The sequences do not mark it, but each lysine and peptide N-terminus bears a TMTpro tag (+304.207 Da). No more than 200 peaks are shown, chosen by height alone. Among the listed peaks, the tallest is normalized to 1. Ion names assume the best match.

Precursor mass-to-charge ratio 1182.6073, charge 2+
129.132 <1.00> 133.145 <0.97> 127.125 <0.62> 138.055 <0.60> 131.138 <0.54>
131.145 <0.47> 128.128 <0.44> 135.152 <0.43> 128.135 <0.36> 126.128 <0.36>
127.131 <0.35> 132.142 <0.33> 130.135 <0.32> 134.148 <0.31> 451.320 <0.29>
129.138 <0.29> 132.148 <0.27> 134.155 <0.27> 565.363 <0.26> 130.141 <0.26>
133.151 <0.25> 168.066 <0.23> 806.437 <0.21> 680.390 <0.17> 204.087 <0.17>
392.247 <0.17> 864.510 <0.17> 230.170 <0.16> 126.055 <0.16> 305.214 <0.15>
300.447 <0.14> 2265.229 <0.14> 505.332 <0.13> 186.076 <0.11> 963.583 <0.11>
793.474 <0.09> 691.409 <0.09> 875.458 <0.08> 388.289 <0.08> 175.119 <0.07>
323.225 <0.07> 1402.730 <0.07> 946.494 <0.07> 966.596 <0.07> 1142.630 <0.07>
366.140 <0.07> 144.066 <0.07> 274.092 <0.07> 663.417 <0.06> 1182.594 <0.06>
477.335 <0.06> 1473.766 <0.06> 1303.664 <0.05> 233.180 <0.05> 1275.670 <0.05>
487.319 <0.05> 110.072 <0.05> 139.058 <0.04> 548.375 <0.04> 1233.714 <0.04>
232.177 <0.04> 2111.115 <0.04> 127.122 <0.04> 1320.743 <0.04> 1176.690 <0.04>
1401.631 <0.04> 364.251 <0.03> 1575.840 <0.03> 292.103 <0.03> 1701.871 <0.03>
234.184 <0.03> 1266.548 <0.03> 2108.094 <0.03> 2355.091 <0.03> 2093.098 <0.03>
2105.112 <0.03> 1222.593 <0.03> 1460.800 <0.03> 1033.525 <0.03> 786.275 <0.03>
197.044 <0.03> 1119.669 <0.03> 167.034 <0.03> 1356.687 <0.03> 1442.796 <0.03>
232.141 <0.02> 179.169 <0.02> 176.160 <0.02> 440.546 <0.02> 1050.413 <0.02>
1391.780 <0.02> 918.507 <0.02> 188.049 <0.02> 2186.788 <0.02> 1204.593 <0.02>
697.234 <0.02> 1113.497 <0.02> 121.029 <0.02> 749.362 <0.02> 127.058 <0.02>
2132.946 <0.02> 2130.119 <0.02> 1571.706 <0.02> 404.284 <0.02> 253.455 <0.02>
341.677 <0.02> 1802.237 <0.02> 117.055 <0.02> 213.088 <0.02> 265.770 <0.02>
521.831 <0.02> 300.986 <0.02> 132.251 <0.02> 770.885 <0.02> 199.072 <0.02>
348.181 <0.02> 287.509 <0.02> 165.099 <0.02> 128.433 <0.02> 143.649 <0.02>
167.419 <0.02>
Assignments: 451.320 -> y1 +K, 565.363 -> y2 +N, 680.390 -> y3 +D, 793.474 -> y4 +I, 864.510 -> y5 +A, 963.583 -> y6 +V, 1119.669 -> y8 +GV, 1176.690 -> y9 +G, 1233.714 -> y10 +G, 1320.743 -> y11 +S, 1391.780 -> y12 +A, 392.247 -> b1 +S, 505.332 -> b2 +L, 691.409 -> b3 +W, 806.437 -> b4 +D, 1401.631 -> b11, 1460.800 -> y13-H3PO4, 770.885 -> y13-H2O 2+, 1575.840 -> y14-H3PO4, 487.319 -> b2-H2O, 875.458 -> b5-H3PO4, 946.494 -> b6-H3PO4, 1033.525 -> b7-H3PO4, 1113.497 -> b7-H2O, 1204.593 -> b10-H3PO4, 1303.664 -> b11-H3PO4, 1402.730 -> b12-H3PO4, 1473.766 -> b13-H3PO4, 1701.871 -> b15-H3PO4, 364.251 -> a1, 477.335 -> a2, 663.417 -> a3, 305.214 -> intact tag, 126.128 -> tag reporter, 127.122 -> tag reporter, 127.125 -> tag reporter, 127.131 -> tag reporter, 128.128 -> tag reporter, 128.135 -> tag reporter, 129.132 -> tag reporter, 129.138 -> tag reporter, 130.135 -> tag reporter, 130.141 -> tag reporter, 131.138 -> tag reporter, 131.145 -> tag reporter, 132.142 -> tag reporter, 132.148 -> tag reporter, 133.145 -> tag reporter, 133.151 -> tag reporter, 134.148 -> tag reporter, 134.155 -> tag reporter, 135.152 -> tag reporter
Possible sequences:
  SLWDS(+79.97)ASGGGVVAIDNK 0.99
Modified residues: phosphorylation on S5
Theoretical neutral mass: 2363.2019 Da
Mass error: -0.8 ppm
Share of listed intensity explained: 74%
Cleavages seen: 15 of 16
Source protein: TSC22 domain family protein 2 (TSC22D2, O75157)
Protein positions: 673-689
Precursor neutral mass: 2363.200 Da

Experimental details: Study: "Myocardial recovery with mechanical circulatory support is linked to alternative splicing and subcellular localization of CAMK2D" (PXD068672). The analysed material came from Homo sapiens. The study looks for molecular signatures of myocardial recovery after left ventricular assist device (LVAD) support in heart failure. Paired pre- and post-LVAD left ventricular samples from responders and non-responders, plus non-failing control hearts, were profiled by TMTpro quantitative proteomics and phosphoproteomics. Sample conditions: material: left ventricular myocardium. Enzymatic digestion was performed using trypsin. Measured on Q Exactive HF-X. These are deconvoluted peaks, so an ion of higher charge, the precursor included, can appear at its 1+ m/z.